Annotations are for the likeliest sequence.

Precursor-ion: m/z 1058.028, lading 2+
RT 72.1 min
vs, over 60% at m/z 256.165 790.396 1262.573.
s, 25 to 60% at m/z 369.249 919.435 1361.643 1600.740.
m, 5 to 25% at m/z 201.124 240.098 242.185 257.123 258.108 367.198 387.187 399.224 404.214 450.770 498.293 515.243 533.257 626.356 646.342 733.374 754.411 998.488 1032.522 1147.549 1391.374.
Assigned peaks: y3 at 404.214, y4 at 533.257, y5 at 646.342, y6 at 733.374, y7 at 790.396, y8 at 919.435, y9 at 1032.522, y10 at 1147.549, y11 at 1262.573, y12 at 1361.643, b2 at 256.165, b3 at 369.249, b4 at 498.293, b5 at 626.356, b6 at 754.411, y3-NH3 at 387.187, y4-H2O at 515.243, y14-NH3 at 1600.740, int(SL) at 201.124, int(EQ-H2O) at 240.098, int(QQ) at 257.123, int(EQ) at 258.108, int(K[Formyl]LE) at 399.224
Call: VK[Formyl]LEQQVDDLEGSLEQEK
Match probability: 0.85
Modified residues: formylation on K2
Molecular formula: C89H147N23O36
Explained intensity: 94%
Order taken from the database: V1-K2, Q16-K18

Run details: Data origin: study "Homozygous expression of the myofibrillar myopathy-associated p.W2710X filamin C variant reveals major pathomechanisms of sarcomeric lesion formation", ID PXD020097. The sample is from Mus musculus. Sample conditions: material: soleus muscle fiber sarcoplasm, laser-microdissected; extract: tryptic digest. Proteins were cut into peptides with trypsin. Recorded on Q Exactive.